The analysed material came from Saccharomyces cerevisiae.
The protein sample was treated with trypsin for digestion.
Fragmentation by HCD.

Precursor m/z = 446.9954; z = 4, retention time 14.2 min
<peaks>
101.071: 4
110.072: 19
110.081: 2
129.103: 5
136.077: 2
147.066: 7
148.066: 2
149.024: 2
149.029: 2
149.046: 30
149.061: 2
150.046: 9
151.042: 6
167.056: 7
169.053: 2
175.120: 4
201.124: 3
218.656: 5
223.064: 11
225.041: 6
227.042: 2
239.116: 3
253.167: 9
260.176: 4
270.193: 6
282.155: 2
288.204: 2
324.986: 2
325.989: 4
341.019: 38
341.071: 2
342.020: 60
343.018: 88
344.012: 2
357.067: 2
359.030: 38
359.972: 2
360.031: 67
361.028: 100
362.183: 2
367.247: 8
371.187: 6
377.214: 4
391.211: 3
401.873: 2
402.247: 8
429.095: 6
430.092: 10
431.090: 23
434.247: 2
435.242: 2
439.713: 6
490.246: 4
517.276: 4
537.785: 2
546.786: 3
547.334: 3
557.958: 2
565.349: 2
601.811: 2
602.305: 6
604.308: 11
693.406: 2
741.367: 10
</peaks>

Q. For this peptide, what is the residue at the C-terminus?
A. R, that is, arginine.

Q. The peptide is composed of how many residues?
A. It contains 15 residues.

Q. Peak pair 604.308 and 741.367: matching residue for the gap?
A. The gap equals 137.059 and corresponds to histidine (H), which has a residue mass of 137.059.

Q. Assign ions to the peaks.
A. y1 (175.120), y2 (288.204), y3 (402.247), y4 (517.276), y5 (604.308), y6 (741.367), y6^2 (371.187), y7^2 (439.713), y8^2 (490.246), y9^2 (546.786), y14^3 (557.958), b2 (270.193), b3 (367.247), b5 (565.349), b6 (693.406), y6-H2O^2 (362.183), y10-H2O^2 (601.811), y10-NH3^2 (602.305), b2-NH3 (253.167), b5-H2O (547.334), Q immonium (101.071), H immonium (110.072)

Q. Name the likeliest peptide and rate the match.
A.
  IRPPTQLTHHSN(deam)NLR - 95%

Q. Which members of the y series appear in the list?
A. y1, y2, y3, y4, y5, y6, y7, y8, y9 and y14.

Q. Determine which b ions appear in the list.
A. b2, b3, b5 and b6.

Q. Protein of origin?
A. Large ribosomal subunit protein uL29m (MRPL4, P36517), residues 34 to 48.